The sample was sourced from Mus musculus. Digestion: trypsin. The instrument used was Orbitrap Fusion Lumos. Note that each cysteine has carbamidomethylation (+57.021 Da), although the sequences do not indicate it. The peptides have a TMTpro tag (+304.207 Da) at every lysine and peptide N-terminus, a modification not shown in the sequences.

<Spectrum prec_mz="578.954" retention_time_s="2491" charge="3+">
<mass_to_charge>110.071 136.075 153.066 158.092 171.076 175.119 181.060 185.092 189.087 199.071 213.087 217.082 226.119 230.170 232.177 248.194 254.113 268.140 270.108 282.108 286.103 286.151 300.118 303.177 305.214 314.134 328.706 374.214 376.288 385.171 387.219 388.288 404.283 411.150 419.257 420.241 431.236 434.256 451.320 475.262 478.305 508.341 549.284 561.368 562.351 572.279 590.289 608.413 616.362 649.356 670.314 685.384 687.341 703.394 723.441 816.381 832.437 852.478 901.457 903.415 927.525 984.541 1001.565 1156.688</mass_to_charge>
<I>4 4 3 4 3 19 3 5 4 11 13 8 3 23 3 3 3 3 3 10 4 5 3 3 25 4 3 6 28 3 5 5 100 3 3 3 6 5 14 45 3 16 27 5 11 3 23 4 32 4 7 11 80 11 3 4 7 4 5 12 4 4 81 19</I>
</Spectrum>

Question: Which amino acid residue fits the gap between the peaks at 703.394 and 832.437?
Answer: A difference of 129.043 is observed; it matches glutamate (E), residue mass 129.043.

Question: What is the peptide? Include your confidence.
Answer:
1. VPDSESEPDTAQR [0.99]

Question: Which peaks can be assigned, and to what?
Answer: 158.092 -> y(1)-17; 175.119 -> y(1); 185.092 -> int PD-28; 189.087 -> int SE-28; 199.071 -> int SE-18; 213.087 -> int PD; 217.082 -> int SE; 282.108 -> int PDS-18; 286.151 -> y(2)-17; 300.118 -> int PDS; 303.177 -> y(2); 305.214 -> tag ion; 314.134 -> int SEP; 374.214 -> y(3); 376.288 -> a(1); 385.171 -> int PDTA; 404.283 -> b(1); 475.262 -> y(4); 572.279 -> y(5)-18; 590.289 -> y(5); 616.362 -> b(3); 670.314 -> y(6)-17; 685.384 -> b(4)-18; 687.341 -> y(6); 703.394 -> b(4); 816.381 -> y(7); 832.437 -> b(5); 901.457 -> b(6)-18; 903.415 -> y(8)

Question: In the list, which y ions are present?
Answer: y1, y2, y3, y4, y5, y6, y7 and y8.

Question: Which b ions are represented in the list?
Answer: b1, b3, b4 and b5.

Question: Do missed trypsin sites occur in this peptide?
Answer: None.

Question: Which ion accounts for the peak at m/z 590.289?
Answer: The m/z 590.289 peak is y(5), meaning the last 5 residues (DTAQR), charge 1+.